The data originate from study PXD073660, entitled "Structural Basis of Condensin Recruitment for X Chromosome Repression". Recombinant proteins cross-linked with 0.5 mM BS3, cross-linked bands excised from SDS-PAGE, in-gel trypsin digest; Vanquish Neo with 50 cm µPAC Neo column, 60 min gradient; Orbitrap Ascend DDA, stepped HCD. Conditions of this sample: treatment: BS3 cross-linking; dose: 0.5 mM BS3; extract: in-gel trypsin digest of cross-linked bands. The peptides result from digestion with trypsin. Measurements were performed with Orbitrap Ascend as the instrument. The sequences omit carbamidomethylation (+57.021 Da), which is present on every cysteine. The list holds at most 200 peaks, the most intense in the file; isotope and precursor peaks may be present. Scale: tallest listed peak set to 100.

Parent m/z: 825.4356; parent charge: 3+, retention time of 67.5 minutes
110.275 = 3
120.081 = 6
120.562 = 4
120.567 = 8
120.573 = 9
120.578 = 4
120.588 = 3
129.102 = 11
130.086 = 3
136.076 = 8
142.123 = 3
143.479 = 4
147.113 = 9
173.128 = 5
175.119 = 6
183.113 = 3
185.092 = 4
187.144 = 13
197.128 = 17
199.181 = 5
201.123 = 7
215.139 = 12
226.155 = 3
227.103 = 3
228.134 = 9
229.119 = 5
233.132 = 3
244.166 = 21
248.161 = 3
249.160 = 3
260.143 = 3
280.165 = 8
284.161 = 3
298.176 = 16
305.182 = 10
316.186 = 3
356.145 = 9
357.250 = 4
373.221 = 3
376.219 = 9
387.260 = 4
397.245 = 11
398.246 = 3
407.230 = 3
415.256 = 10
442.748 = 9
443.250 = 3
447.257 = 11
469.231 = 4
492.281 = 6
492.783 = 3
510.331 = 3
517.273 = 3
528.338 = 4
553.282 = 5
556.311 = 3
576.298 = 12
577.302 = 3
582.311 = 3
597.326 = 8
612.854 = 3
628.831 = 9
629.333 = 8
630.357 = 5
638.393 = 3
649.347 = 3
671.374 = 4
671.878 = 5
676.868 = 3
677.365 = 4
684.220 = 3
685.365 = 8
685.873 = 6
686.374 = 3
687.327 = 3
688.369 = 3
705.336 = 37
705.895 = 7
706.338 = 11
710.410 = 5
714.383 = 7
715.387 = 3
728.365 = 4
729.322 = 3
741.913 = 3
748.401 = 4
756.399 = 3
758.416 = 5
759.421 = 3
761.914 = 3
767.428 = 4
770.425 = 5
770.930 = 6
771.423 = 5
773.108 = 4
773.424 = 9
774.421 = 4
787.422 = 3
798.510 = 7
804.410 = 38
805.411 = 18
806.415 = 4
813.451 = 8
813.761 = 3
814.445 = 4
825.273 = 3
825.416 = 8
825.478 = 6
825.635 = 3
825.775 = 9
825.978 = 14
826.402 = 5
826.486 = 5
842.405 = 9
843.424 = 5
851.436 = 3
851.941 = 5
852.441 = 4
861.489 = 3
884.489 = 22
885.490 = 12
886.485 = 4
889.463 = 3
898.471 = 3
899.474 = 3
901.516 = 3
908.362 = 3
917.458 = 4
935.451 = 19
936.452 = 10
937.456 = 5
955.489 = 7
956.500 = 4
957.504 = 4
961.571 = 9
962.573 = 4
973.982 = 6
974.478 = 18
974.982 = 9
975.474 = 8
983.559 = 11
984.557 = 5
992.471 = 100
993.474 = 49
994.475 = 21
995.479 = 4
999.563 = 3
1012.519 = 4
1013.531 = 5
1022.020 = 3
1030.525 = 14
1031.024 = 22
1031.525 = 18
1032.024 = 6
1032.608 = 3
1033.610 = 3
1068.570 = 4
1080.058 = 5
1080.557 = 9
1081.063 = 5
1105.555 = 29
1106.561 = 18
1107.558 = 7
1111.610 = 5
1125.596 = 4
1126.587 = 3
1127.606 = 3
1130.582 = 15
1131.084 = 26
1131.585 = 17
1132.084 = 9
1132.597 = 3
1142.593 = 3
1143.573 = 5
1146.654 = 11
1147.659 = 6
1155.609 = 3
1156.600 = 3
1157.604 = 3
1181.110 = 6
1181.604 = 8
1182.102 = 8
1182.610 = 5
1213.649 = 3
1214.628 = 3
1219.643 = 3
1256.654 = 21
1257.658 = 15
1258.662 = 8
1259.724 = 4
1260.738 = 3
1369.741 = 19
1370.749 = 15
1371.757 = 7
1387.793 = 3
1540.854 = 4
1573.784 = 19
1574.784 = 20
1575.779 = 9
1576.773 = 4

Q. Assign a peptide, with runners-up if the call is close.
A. ITTVLNMKPEEILGMVEEAAGTK
Est. probability: 0.99

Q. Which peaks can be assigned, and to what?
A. y10 = 992.471; y10 isotope = 993.474; y8 = 804.410; y7 = 705.336; y11 = 1105.555; y21^2 isotope = 1131.084; y19^2 isotope = 1031.024; b8-NH3 = 884.489; y10 2nd isotope = 994.475; b11 = 1256.654; y15 isotope = 1574.784; y9 = 935.451; y15 = 1573.784; b12 = 1369.741; y19^2 2nd isotope = 1031.525; y8 isotope = 805.411; y11 isotope = 1106.561; y21^2 2nd isotope = 1131.585; b2-H2O = 197.128; b3-H2O = 298.176; b11 isotope = 1257.658; b12 isotope = 1370.749; y21^2 = 1130.582; y19^2 = 1030.525; a2 = 187.144; b2 = 215.139; b8-NH3 isotope = 885.490; y6 = 576.298; y7 isotope = 706.338; b4-H2O = 397.245; y1-H2O = 129.102; y5 = 447.257; y3 = 305.182; y9 isotope = 936.452; b4 = 415.256; y20^2 isotope = 1080.557; y21^2 3rd isotope = 1132.084; b8-NH3^2 = 442.748; internal-LN = 228.134; y4 = 376.219; b7 = 773.424; b11^2 = 628.831; y1 = 147.113; y15 2nd isotope = 1575.779; internal-PEE = 356.145; y22^2 isotope = 1181.604; b11^2 isotope = 629.333; b11 2nd isotope = 1258.662; y22^2 2nd isotope = 1182.102; b12 2nd isotope = 1371.757; internal-TV = 201.123; y11 2nd isotope = 1107.558; y18^2 = 973.982; b14^2 isotope = 770.930; y19^2 3rd isotope = 1032.024; y22^2 = 1181.110; y20^2 2nd isotope = 1081.063; y11^2 = 553.282; internal-TV-CO = 173.128; y22^2 3rd isotope = 1182.610; y20^2 = 1080.058; y16^2 isotope = 851.941; b14^2 = 770.425; y9 2nd isotope = 937.456; internal-VE = 229.119; b5 = 528.338; b7 isotope = 774.421; y10 3rd isotope = 995.479; y15 3rd isotope = 1576.773; y8 2nd isotope = 806.415; a4 = 387.260; y16^2 2nd isotope = 852.441; internal-PEEI = 469.231; b7-NH3 = 756.399; internal-PE = 227.103; y16^2 = 851.436; b13^2 = 741.913; b10 = 1127.606; internal-PEEIL = 582.311; y1-NH3 = 130.086; y7-H2O = 687.327; internal-TV-H2O = 183.113; b8-NH3^2 isotope = 443.250; y2 = 248.161; b5-H2O = 510.331; b3 = 316.186; internal-KP = 226.155; y6 isotope = 577.302; b8 = 901.516; b4-H2O isotope = 398.246; b14-NH3^2 = 761.914; internal-MK = 260.143

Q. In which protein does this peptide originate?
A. Mitotic chromosome and X-chromosome-associated protein mix-1 (mix-1, Q09591), residues 151 to 173.

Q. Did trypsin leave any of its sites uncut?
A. None were missed.

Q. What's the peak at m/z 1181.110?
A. The signal at m/z 1181.110 is annotated y22^2: the last 22 residues (TTVLNMKPEEILGMVEEAAGTK), charge 2+.

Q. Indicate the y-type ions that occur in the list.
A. y1, y2, y3, y4, y5, y6, y7, y8, y9, y10, y11, y15, y16, y18, y19, y20, y21 and y22.